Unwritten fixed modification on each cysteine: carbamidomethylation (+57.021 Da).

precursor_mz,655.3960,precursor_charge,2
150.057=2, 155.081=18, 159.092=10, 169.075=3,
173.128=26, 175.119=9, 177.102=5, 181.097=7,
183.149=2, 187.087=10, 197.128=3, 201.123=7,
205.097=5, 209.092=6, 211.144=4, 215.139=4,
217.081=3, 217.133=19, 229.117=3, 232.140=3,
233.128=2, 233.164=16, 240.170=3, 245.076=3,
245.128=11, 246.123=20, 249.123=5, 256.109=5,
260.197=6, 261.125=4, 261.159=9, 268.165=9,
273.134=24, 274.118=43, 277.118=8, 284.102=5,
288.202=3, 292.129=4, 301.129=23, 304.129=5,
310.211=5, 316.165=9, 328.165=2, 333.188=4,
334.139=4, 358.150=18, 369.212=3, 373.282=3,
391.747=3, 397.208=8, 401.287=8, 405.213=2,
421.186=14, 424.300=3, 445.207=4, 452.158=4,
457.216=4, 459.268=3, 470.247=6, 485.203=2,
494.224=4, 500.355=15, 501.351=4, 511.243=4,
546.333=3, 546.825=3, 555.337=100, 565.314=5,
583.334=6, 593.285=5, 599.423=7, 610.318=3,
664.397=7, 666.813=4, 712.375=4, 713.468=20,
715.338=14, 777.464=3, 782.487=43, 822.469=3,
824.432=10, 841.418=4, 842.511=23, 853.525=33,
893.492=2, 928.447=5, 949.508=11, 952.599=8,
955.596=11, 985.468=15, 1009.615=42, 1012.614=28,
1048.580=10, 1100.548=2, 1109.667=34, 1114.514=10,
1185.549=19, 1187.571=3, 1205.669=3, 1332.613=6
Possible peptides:
- SIPGLENVVLIR (confidence 99%)
Modifications: none
Precursor mass error: +0.7 ppm
Bond coverage: 10 of 11
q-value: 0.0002
Protein match: tRNA uridine 5-carboxymethylaminomethyl modification enzyme MnmG (mnmG, O66962)
Protein's organism: Aquifex aeolicus
Measured neutral mass: 1308.777 Da
Peaks accounted for: 555.34 is y10^2 | 1109.67 is y10 | 1012.61 is y9 | 173.13 is a2 | 842.51 is y7 | 713.47 is y6 | 500.36 is y4 | 955.60 is y8 | 175.12 is y1 | 268.17 is IPG internal | 397.21 is PGLE internal | 401.29 is y3 | 599.42 is y5 | 201.12 is b2 | 288.20 is y2 | 610.32 is PGLENV internal | 546.83 is y10-NH3^2 | 546.33 is y10-H2O^2

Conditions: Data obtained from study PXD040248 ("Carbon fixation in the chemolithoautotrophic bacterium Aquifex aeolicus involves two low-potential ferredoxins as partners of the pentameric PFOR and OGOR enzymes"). The sample was taken from Aquifex aeolicus. Experimental condition: strain: VF5; material: cells; medium: SME mineral medium with thiosulfate under H2/CO2; time: late exponential phase; extract: total protein extract (5% SDS), S-Trap digestion. The enzyme used for digestion was trypsin. Instrument: Q Exactive; fragmentation: HCD.